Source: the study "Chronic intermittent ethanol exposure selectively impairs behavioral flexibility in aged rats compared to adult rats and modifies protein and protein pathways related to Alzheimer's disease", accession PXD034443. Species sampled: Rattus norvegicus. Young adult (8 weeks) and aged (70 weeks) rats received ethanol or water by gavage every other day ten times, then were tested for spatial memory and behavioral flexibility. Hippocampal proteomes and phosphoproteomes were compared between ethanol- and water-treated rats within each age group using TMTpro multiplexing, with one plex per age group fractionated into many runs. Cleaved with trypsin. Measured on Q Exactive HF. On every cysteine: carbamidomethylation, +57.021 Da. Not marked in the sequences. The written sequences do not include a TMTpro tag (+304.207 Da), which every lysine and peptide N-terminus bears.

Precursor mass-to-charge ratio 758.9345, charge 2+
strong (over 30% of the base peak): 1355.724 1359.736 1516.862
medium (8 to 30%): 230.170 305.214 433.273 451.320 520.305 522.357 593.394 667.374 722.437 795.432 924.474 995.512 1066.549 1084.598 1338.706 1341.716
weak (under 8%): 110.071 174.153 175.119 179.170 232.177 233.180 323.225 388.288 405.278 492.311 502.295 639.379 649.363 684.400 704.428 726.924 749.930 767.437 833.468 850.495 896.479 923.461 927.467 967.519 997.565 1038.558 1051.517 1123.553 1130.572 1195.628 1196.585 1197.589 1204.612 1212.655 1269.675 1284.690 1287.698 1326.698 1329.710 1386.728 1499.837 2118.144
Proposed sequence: QSFQEAAK
Confidence in the match: high, 99%
Competing matches: n/a
PTMs: only the fixed ones
Chemical formula: C55[13C]14H111N13[15N]4O20
Precursor mass error: +0.1 ppm
Share of listed intensity explained: 57%
Backbone bonds with an ion: 7 of 7
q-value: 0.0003
Taxon: Rattus norvegicus
Order not shown by the fragments: none
What each peak is: 305.214 (intact tag), 405.278 (a1), 433.273 (b1), 451.320 (y1), 492.311 (a2), 502.295 (b2-18), 520.305 (b2), 522.357 (y2), 593.394 (y3), 639.379 (a3), 649.363 (b3-18), 667.374 (b3), 704.428 (y4-18), 722.437 (y4), 749.930 (p-18(2+)), 767.437 (a4), 795.432 (b4), 833.468 (y5-17), 850.495 (y5), 896.479 (a5), 924.474 (b5), 967.519 (a6), 995.512 (b6), 997.565 (y6), 1038.558 (a7), 1066.549 (b7), 1084.598 (y7), 1516.862 (p)